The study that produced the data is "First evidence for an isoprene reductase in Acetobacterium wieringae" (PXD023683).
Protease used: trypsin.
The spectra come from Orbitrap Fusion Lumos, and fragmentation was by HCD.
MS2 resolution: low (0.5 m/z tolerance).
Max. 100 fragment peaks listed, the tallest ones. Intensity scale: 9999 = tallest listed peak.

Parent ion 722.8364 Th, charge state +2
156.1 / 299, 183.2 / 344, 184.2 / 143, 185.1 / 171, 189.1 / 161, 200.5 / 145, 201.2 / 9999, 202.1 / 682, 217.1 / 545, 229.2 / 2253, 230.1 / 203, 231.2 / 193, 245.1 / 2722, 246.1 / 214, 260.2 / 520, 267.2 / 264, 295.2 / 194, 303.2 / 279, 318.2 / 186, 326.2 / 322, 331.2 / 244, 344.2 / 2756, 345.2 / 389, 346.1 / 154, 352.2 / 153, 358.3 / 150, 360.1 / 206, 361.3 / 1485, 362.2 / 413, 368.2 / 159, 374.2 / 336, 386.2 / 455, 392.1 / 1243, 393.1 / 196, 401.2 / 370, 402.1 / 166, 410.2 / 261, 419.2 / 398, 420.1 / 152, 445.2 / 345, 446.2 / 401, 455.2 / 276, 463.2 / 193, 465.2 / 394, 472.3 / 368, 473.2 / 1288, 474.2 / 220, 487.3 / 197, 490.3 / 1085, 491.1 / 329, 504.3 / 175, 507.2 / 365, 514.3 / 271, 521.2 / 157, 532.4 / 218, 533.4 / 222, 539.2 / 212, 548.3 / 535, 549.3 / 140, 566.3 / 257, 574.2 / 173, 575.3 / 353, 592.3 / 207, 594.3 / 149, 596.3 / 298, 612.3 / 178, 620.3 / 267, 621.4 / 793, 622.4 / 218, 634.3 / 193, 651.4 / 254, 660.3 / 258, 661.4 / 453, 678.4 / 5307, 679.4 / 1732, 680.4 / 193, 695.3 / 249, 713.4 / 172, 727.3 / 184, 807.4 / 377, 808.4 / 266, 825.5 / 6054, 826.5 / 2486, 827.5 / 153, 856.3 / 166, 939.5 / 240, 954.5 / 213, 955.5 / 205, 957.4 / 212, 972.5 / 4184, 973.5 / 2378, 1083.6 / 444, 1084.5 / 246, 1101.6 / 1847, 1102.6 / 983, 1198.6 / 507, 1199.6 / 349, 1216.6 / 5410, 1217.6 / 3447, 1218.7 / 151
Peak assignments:
* 260.2 = y2 +LK
* 361.3 = y3 +T
* 490.3 = y4 +E
* 621.4 = y5 +M
* 678.4 = y6 +G
* 825.5 = y7 +F
* 972.5 = y8 +F
* 1101.6 = y9 +E
* 1216.6 = y10 +D
* 229.2 = b2 +DI
* 344.2 = b3 +D
* 473.2 = b4 +E
* 620.3 = b5 +F
* 472.3 = y4-H2O
* 660.3 = y6-H2O
* 661.4 = y6-NH3
* 807.4 = y7-H2O
* 954.5 = y8-H2O
* 1083.6 = y9-H2O
* 1198.6 = y10-H2O
* 326.2 = b3-H2O
* 455.2 = b4-H2O
* 201.2 = a2
* 445.2 = a4
* 592.3 = a5
* 362.2 = y3+i
* 474.2 = b4+i
* 491.1 = y4+i
* 622.4 = y5+i
* 679.4 = y6+i
* 826.5 = y7+i
* 973.5 = y8+i
* 1102.6 = y9+i
* 1217.6 = y10+i
Best match: DIDEFFGMETLK, 0.99
PTMs: none | Precursor mass error: -0.6 ppm | Explained intensity: 75% | Bond coverage: 9 of 11 | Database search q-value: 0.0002 | Neutral mass: 1443.658 Da